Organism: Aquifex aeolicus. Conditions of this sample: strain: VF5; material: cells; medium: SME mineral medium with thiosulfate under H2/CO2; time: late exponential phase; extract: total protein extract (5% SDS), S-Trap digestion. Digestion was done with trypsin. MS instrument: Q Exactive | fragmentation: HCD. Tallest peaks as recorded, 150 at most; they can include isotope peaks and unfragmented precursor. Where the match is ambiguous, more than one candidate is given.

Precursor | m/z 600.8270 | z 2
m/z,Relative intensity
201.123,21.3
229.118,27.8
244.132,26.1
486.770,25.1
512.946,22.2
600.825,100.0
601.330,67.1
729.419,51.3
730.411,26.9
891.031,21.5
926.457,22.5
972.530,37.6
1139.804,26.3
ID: VEDKPEEVKK
Confidence: strong
Mods: none
Elemental formula: C52H89N13O19
Cleavages seen: 3 of 9
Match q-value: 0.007
Protein's organism: Aquifex aeolicus
Residues the ladder does not order: V1-E2, D3-K4, P5-V8
Interpreted peaks: {"201.12": "a2", "229.12": "b2", "486.77": "y8^2+", "600.83": "precursor^2+", "601.33": "precursor^2+ M+1", "729.42": "y6", "926.46": "b8", "972.53": "y8"}